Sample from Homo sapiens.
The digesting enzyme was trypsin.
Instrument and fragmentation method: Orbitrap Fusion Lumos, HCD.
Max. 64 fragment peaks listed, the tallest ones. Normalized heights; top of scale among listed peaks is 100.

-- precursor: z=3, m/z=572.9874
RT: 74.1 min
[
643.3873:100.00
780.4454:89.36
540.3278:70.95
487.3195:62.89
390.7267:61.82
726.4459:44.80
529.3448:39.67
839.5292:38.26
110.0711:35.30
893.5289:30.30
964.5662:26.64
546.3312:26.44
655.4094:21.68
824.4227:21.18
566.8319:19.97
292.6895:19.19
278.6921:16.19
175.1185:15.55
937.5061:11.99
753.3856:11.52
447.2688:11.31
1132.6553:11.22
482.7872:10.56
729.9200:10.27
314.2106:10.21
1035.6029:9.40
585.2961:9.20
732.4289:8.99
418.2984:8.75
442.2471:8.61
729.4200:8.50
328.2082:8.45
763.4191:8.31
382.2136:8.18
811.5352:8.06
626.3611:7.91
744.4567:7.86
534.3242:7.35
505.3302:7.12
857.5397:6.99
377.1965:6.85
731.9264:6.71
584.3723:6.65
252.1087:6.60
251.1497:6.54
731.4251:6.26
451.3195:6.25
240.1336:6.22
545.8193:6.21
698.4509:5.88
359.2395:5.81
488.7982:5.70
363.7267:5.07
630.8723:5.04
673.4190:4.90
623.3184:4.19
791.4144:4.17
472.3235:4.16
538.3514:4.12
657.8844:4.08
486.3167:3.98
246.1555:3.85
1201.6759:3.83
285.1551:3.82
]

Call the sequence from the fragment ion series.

The uncharged mass of the precursor at m/z 572.9874 (3+) is 1715.940 Da.

y series read C-terminus first; origin at water plus a proton (19.018):
y1 175.1185: +156.1007 = R
y2 246.1555: +71.0370 = A
y3 359.2395: +113.0840 = L/I
y4 472.3235: +113.0840 = L/I
y5 529.3448: +57.0213 = G
y6 643.3873: +114.0425 = N
y7 780.4454: +137.0581 = H
y8 893.5289: +113.0835 = L/I
y9 964.5662: +71.0373 = A
y10 1035.6029: +71.0367 = A
y11 1132.6553: +97.0524 = P
Last y ion to whole peptide (MH+): 584.29 = a gap (residues unknown)

The b-ion series, read from the N-terminus, with a start of 1.007 (one proton):
b1 418.2984: +417.2911 = L/I with the terminal +304.21
b2 585.2961: +166.9977 = S(+79.97)
b4 753.3856: +168.0895 = possibly A + P (order not shown)
b5 824.4227: +71.0371 = A
b6 937.5061: +113.0834 = L/I

The sequence assigned to this spectrum is (+304.21)-LS(+79.97)PAALHNGLLAR, and its computed mass is 1715.941 Da. The steps do not tell L from I, so the letters chosen there are not shown by the ladders.

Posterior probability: 0.99
Marked peaks:
imm. H 110.0711
y1 175.1185
int(PAA) 240.1336
y2 246.1555
int(LH) 251.1497
int(HN) 252.1087
int(NGL) 285.1551
y3 359.2395
y7-NH3²⁺ 382.2136
y7²⁺ 390.7267
b1 418.2984
y8²⁺ 447.2688
y4 472.3235
y9²⁺ 482.7872
b2-H3PO4 487.3195
b7-H3PO4²⁺ 488.7982
y5 529.3448
precursor-H3PO4³⁺ 540.3278
b8-H3PO4²⁺ 545.8193
y11²⁺ 566.8319
b3-H3PO4 584.3723
b2 585.2961
b9²⁺ 623.3184
y6-NH3 626.3611
b10-H3PO4²⁺ 630.8723
y6 643.3873
b4-H3PO4 655.4094
b5-H3PO4 726.4459
b4 753.3856
y7-NH3 763.4191
y7 780.4454
b5 824.4227
b6-H3PO4 839.5292
y8 893.5289
b6 937.5061
y9 964.5662
y10 1035.6029
y11 1132.6553
y12-H3PO4 1201.6759